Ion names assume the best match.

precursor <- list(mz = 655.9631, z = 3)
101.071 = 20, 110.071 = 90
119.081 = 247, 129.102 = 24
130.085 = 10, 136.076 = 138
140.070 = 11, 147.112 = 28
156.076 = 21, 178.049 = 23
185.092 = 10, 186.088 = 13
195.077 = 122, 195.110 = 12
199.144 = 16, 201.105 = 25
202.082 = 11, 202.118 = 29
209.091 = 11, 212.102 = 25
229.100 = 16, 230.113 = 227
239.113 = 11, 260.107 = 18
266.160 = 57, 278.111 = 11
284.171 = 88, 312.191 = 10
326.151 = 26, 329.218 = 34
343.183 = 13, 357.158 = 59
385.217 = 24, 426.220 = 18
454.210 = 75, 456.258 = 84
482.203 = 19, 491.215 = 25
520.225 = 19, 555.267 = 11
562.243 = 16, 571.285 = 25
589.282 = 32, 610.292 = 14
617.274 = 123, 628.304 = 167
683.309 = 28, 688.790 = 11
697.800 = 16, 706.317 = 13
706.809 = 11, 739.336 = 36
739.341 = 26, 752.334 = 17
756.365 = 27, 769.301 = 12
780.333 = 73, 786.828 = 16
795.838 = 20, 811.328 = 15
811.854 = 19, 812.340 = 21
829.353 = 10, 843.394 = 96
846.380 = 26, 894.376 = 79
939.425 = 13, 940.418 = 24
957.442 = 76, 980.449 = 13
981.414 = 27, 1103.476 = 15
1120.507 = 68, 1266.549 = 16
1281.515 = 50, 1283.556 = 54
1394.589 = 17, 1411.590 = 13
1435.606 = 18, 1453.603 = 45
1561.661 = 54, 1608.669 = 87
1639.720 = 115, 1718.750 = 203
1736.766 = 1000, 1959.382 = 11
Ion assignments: 147.112 = y1; 284.171 = y2; 385.217 = y3; 456.258 = y4; 571.285 = y5; 628.304 = y6; 756.365 = y7; 843.394 = y8; 957.442 = y9; 1120.507 = y10; 1283.556 = y11; 706.317 = y12^2; 1639.720 = y14; 1736.766 = y15; 230.113 = b2; 555.267 = b5; 683.309 = b6; 846.380 = b7; 129.102 = y1-18; 130.085 = y1-17; 266.160 = y2-18; 610.292 = y6-18; 739.336 = y7-17; 939.425 = y9-18; 940.418 = y9-17; 1103.476 = y10-17; 1266.549 = y11-17; 1394.589 = y12-17; 697.800 = y12-17^2; 811.854 = y14-17^2; 1718.750 = y15-18; 212.102 = b2-18; 829.353 = b7-17; 202.118 = a2; 186.088 = int(QG); 195.110 = int(PP); 201.105 = int(PM-28); 202.082 = int(NS); 229.100 = int(PM); 239.113 = int(TH); 260.107 = int(MQ); 278.111 = int(YN); 326.151 = int(PPM); 357.158 = int(PMQ); 454.210 = int(QPPM); 520.225 = int(PMQY); 617.274 = int(PPMQY); 780.333 = int(PPMQYY); 101.071 = immonium Q; 110.071 = immonium H; 136.076 = immonium Y
Best hit: TQPPMQYYNSQGDATHK (prob. 0.99)
PTMs: none; Formula: C84H124N24O29S; Error: -0.6 ppm; Intensity explained: 74%; Neutral mass: 1964.867 Da

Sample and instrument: Proteolysis was carried out with trypsin. Mass spectrometer used: Orbitrap Fusion Lumos.